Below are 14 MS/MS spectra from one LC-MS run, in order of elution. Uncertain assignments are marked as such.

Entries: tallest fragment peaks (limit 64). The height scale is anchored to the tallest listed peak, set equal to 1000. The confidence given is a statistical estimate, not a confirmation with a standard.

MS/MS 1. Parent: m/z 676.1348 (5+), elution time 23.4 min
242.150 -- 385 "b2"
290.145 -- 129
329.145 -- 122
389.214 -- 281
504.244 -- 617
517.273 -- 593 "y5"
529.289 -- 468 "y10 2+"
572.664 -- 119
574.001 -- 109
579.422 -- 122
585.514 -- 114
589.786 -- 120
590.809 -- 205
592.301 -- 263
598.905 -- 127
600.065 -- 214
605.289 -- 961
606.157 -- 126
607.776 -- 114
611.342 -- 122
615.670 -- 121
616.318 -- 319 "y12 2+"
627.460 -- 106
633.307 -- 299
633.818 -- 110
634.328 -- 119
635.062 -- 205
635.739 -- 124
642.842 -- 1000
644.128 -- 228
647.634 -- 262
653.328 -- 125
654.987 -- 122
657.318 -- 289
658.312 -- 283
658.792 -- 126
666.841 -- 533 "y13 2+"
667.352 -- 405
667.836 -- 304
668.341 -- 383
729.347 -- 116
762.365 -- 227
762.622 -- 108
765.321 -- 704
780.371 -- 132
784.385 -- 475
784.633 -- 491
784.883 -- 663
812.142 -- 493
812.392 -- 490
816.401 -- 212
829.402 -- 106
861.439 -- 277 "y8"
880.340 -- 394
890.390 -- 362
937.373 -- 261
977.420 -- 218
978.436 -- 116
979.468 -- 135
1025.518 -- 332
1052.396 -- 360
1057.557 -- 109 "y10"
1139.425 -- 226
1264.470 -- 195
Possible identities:
1. IQAQQQATKPSKEMSGSNETSSPVSEKPSASR isolated at M+1	0.35
2. IQAQQQATKPSKEMSGSN[Deamidated]ETSSPVSEKPSASR	0.10
The extra dalton could be deamidation or an isotope peak.
Precursor neutral mass: 3375.638 Da (M+1 peak)

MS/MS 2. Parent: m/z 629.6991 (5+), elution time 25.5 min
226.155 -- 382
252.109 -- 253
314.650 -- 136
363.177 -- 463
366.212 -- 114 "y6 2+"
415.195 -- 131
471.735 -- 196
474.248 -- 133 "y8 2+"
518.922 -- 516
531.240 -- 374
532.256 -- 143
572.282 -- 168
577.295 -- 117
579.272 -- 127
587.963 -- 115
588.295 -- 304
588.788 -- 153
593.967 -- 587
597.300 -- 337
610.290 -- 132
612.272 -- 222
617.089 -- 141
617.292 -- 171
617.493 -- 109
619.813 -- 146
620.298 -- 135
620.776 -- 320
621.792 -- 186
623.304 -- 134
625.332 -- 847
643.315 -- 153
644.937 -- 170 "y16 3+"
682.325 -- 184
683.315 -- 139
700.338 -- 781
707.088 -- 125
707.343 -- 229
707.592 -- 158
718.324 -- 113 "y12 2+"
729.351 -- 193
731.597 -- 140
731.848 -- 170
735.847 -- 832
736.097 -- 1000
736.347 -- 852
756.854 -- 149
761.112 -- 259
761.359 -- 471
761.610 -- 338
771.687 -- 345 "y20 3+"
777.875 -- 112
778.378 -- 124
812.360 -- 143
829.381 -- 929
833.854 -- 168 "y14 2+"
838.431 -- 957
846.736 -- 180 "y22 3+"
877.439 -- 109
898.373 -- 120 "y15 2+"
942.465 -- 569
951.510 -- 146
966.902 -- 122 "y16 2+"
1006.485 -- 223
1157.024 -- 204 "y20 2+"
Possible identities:
1. TTDVSTPKPAVIHEC[Carbamidomethyl]AEEDDSENGEKKR isolated at M+2	0.90
Formula: C128H208N38O52S
Share of listed intensity explained: 9%
Bond coverage: 8 of 27
Precursor neutral mass: 3143.459 Da (M+2 peak)

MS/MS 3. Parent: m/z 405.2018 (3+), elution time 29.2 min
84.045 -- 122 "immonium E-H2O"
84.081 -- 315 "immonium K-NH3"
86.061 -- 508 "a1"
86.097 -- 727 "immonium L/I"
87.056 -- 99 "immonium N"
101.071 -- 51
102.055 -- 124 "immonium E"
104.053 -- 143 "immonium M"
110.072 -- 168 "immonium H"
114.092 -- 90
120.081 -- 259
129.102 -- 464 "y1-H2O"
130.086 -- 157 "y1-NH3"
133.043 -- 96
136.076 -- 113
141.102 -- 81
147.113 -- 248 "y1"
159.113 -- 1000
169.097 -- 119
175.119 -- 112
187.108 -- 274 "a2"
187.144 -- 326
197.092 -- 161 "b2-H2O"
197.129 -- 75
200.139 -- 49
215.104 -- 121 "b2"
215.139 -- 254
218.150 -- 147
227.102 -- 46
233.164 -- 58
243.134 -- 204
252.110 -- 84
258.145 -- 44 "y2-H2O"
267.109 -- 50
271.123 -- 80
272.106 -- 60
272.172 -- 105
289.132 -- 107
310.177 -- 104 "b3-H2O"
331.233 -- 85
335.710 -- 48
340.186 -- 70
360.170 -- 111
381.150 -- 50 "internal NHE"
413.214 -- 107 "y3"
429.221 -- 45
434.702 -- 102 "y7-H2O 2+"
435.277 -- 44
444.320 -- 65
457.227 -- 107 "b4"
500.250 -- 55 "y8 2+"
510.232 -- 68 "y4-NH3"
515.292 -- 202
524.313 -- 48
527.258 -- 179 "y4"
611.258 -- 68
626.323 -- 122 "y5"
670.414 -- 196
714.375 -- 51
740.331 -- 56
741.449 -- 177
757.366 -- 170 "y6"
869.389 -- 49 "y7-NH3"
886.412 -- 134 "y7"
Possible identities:
1. [Acetyl]-ATLEMVNHEK	0.85
Formula: C51H84N14O18S
Share of listed intensity explained: 50%
Bond coverage: 7 of 9
Precursor neutral mass: 1212.584 Da

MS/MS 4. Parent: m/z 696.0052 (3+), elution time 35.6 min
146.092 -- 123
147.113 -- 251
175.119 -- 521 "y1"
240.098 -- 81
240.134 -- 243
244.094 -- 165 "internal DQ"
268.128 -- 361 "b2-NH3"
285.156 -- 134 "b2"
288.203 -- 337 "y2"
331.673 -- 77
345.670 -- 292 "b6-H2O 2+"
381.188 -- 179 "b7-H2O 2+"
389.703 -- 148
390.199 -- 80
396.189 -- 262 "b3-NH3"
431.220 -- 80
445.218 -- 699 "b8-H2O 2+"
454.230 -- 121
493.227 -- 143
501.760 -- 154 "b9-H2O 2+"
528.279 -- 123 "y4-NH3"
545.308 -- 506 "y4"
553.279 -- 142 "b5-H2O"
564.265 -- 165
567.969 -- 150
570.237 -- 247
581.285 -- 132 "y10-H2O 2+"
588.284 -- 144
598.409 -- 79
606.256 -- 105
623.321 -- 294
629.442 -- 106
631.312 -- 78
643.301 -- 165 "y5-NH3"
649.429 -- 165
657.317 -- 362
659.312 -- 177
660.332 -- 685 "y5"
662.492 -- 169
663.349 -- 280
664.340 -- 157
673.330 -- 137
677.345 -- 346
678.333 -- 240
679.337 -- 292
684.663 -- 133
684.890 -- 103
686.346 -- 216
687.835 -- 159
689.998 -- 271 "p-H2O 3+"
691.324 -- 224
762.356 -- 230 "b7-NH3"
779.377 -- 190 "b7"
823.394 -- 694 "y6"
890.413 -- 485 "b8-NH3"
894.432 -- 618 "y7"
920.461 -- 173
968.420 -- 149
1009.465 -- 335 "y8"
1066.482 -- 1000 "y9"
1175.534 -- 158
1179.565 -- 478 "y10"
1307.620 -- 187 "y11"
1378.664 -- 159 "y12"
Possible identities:
1. QK[Formyl]QASHAQLGDAYDQEIR	0.45
2. [Formyl]-QKQASHAQLGDAYDQEIR	0.40
The peaks do not settle the modification site.
Precursor neutral mass: 2084.994 Da

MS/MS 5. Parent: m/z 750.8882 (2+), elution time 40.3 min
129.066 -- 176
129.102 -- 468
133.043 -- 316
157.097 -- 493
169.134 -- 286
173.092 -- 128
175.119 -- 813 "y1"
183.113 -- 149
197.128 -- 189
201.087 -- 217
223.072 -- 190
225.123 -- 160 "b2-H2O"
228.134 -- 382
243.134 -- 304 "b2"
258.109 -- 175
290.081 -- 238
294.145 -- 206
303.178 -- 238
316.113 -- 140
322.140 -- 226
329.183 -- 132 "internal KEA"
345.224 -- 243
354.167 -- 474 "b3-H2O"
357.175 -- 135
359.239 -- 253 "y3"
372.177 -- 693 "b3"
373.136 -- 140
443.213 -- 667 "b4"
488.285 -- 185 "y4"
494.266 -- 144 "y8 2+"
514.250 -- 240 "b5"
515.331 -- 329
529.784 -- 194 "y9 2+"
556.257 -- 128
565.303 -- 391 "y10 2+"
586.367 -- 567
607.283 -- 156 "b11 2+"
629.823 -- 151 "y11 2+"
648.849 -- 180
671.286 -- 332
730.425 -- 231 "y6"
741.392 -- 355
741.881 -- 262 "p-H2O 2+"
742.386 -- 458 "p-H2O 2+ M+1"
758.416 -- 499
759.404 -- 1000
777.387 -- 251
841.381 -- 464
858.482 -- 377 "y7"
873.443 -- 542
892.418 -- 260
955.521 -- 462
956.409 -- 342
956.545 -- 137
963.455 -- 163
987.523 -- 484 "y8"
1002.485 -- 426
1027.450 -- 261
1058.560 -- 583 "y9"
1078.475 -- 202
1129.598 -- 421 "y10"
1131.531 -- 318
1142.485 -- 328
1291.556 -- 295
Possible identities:
1. [Formyl]-LTEAAEQNKEAIR	0.85
Formula: C62H105N19O24
Share of listed intensity explained: 38%
Bond coverage: 10 of 12
Precursor neutral mass: 1499.762 Da

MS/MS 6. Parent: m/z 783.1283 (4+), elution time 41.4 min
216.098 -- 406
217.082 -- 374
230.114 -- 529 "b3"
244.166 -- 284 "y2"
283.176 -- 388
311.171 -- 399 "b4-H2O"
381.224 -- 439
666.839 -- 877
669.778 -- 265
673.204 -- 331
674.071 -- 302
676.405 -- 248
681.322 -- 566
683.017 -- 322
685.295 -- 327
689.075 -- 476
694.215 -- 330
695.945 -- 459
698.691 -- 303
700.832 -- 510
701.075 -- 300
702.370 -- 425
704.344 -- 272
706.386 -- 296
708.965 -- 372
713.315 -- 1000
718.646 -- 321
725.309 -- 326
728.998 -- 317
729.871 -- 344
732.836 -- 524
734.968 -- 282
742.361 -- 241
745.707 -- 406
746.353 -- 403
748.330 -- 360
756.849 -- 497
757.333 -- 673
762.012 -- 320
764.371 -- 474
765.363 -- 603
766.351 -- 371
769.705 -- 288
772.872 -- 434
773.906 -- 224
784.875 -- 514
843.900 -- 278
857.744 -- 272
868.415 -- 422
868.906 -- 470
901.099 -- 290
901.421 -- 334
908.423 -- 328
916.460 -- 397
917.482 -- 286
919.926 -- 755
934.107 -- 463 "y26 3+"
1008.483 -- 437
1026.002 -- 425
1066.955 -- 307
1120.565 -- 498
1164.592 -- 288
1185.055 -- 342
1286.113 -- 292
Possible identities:
1. GATVTEDSETSTESFQKEATLGSPKDTSPK isolated at M+1	0.60
Precursor neutral mass: 3128.484 Da (M+1 peak)

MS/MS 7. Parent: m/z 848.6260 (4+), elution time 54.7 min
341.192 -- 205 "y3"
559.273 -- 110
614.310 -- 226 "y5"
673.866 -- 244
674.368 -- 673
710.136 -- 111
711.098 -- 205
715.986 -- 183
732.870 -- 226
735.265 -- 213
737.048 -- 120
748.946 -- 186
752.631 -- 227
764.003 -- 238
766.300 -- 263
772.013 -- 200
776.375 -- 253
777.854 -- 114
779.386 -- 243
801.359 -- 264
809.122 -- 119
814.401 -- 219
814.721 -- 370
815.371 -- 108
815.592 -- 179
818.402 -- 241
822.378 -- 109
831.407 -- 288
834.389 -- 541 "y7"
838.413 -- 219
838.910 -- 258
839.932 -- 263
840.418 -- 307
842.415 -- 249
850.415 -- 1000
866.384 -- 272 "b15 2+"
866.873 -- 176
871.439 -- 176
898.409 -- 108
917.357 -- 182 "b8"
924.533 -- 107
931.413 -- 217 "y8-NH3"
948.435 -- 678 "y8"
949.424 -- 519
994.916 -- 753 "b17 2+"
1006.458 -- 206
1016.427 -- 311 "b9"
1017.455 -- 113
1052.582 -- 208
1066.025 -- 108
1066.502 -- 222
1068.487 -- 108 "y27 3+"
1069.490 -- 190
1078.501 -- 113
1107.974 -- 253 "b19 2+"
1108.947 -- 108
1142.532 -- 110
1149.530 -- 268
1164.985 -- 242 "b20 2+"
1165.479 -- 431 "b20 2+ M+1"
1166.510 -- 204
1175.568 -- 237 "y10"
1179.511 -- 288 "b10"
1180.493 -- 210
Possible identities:
1. DASDQREDVYIGNHMPC[Carbamidomethyl]PENLNGYC[Carbamidomethyl]IHGK isolated at M+2	0.80
2. DASDQREDVYIGNHMPC[Carbamidomethyl]PENLN[Deamidated]GYC[Carbamidomethyl]IHGK isolated at M+1	0.05
The extra dalton could be deamidation or an isotope peak.
Precursor neutral mass: 3390.475 Da (M+2 peak)

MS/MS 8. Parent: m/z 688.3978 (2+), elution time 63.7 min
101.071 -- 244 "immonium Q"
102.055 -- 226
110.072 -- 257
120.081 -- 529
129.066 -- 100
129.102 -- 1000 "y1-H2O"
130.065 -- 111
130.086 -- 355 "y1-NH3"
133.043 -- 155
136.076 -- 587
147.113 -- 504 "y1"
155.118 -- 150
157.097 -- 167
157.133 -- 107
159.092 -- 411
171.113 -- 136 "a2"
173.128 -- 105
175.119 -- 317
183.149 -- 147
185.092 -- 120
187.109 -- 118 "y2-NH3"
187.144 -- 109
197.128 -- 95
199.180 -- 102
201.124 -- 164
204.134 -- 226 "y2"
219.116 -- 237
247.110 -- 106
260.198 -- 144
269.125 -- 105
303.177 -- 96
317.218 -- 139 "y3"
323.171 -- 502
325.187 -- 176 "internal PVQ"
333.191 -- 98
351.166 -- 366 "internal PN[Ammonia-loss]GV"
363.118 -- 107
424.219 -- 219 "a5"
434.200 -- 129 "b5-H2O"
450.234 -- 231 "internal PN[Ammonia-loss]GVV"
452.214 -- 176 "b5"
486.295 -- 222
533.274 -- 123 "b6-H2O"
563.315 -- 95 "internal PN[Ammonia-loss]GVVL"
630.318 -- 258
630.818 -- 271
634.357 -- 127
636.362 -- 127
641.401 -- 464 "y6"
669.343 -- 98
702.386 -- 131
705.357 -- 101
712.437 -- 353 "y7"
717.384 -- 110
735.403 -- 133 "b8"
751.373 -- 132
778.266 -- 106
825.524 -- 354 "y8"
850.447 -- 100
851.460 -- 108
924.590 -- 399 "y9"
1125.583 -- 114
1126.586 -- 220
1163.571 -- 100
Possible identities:
1. TPN[Ammonia-loss]GVVLAPVQLGK	0.70
Precursor neutral mass: 1374.781 Da

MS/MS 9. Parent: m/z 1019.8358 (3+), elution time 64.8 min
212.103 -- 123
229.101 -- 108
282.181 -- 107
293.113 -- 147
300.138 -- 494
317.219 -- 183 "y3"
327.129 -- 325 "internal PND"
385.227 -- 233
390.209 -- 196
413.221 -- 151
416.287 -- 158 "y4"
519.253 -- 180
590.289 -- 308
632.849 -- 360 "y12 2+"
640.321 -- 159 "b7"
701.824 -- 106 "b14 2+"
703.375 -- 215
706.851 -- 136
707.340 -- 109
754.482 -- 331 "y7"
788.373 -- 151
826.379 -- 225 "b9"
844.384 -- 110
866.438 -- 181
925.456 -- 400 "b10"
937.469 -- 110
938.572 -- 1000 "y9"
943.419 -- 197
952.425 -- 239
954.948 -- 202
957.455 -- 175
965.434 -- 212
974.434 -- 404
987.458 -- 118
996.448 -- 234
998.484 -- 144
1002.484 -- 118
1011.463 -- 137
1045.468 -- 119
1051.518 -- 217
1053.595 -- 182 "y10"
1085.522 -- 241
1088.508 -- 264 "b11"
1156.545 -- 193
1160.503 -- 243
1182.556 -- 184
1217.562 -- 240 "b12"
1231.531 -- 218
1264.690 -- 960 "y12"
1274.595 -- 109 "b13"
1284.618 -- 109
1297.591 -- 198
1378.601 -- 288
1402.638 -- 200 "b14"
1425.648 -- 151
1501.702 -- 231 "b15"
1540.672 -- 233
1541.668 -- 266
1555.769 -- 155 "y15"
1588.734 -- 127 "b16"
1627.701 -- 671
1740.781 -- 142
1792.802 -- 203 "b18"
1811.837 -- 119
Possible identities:
1. GLGHGAFGEVYEGQVSGM[Oxidation]PNDPSPLQVAVK isolated at M+1	0.99
Formula: C134H206N36O44S
Share of listed intensity explained: 40%
Bond coverage: 15 of 29
Precursor neutral mass: 3056.486 Da (M+1 peak)

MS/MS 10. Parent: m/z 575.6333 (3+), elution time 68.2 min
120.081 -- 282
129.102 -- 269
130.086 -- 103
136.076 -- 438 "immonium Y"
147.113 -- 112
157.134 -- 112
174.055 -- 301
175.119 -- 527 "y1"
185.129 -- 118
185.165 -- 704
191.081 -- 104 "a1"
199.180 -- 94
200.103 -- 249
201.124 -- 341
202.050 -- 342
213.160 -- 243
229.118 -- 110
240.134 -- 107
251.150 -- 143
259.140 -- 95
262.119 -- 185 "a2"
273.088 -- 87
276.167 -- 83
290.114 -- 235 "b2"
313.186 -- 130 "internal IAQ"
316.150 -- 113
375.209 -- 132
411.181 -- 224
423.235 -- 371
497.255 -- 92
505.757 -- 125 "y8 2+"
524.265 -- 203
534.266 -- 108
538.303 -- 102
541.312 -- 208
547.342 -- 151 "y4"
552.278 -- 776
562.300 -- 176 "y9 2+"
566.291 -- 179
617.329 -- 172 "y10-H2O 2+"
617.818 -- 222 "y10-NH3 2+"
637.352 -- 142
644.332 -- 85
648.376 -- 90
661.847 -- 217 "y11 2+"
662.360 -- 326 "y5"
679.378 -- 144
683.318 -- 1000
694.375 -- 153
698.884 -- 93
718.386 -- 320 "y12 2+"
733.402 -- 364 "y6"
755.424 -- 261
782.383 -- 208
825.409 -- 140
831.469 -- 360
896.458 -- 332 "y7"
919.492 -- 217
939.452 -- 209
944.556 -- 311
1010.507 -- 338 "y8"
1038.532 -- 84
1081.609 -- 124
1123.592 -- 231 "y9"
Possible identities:
1. W[Dioxidation]AIAQLNYADMLKR	0.90
Formula: C77H121N21O22S
Share of listed intensity explained: 31%
Bond coverage: 9 of 13
Precursor neutral mass: 1723.878 Da

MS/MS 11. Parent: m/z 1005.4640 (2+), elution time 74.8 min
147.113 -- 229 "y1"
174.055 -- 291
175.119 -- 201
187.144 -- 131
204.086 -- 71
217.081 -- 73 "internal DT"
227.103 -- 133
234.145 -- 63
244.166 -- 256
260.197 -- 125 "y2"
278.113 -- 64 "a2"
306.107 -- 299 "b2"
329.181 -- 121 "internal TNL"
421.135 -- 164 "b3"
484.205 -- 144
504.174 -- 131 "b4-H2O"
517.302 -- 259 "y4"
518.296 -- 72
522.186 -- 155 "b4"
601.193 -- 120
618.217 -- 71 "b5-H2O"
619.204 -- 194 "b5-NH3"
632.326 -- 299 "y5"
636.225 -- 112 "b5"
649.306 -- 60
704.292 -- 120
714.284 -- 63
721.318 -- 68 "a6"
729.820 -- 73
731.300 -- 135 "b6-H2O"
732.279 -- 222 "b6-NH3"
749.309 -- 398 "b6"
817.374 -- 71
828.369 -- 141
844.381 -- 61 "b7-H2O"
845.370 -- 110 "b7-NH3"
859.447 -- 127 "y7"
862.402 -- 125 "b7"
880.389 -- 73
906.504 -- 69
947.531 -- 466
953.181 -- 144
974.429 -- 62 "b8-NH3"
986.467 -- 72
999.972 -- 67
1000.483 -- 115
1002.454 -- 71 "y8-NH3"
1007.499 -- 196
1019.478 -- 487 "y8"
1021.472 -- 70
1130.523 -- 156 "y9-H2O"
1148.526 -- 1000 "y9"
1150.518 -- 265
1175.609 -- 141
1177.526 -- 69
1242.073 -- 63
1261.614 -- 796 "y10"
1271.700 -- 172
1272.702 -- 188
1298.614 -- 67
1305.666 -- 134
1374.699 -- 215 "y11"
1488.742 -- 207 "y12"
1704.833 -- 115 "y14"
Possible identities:
1. SW[Dioxidation]DTNLIEC[Carbamidomethyl]NLDQELK	0.90
Formula: C84H132N22O33S
Share of listed intensity explained: 60%
Bond coverage: 12 of 15
Precursor neutral mass: 2008.913 Da

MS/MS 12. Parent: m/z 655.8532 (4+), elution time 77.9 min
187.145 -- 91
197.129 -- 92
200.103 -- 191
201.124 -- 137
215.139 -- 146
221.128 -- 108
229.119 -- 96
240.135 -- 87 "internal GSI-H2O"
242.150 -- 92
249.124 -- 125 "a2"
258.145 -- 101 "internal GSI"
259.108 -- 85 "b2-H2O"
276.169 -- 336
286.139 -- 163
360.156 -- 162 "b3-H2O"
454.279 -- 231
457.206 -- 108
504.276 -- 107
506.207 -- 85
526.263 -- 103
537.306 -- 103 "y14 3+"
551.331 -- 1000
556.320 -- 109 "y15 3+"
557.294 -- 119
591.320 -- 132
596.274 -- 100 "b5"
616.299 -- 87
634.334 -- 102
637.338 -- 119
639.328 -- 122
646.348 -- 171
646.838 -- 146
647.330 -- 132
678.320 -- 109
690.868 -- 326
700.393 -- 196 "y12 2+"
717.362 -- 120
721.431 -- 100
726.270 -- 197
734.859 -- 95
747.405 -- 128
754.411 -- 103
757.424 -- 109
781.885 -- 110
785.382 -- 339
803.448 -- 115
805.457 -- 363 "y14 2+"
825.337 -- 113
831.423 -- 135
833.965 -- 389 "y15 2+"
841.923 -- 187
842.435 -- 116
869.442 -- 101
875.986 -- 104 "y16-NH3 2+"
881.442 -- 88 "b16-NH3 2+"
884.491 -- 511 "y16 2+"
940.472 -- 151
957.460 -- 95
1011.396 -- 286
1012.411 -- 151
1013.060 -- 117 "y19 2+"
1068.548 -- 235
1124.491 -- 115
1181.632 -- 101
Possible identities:
1. [Acetyl]-FSTFAGSITGPLYTHRPPITISSK	0.30
Precursor neutral mass: 2619.384 Da

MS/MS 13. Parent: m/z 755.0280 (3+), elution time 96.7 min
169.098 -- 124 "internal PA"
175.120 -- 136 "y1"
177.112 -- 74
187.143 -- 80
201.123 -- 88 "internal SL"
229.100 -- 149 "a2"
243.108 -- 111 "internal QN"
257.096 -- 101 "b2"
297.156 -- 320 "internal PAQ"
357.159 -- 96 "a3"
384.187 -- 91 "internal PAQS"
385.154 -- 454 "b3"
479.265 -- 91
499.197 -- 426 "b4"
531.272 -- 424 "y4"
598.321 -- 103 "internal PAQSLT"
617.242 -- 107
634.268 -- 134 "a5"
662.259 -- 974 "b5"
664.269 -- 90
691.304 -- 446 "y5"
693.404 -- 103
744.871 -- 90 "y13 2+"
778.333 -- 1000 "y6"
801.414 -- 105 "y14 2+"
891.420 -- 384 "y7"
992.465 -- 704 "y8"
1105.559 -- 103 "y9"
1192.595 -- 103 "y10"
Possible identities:
1. C[Pyro-carbamidomethyl]LQNYIPAQSLTLSC[Carbamidomethyl]PVC[Carbamidomethyl]R	0.75
Precursor neutral mass: 2262.062 Da

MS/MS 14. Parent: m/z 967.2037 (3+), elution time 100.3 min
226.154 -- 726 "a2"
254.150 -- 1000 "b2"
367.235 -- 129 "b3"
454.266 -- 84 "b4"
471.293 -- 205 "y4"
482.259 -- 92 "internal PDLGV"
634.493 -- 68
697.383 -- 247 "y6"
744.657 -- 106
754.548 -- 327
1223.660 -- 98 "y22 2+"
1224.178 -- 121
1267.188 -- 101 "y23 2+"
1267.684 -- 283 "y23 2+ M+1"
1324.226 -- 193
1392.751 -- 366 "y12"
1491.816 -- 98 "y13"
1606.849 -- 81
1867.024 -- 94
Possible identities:
1. [Delta:H(2)C(2)]-NLISPDLGVVFLNVPENLKNPEPNIK	0.40
Precursor neutral mass: 2898.589 Da

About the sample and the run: Species in the dataset: Homo sapiens and Mus musculus. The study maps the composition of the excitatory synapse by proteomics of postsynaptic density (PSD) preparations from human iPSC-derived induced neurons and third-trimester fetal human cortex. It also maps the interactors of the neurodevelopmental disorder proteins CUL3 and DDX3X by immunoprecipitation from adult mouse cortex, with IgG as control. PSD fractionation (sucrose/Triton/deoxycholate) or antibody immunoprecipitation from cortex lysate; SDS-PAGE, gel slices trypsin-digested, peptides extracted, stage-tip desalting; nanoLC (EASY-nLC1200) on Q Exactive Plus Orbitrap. The protein sample was treated with trypsin for digestion. The spectra were recorded with HCD fragmentation.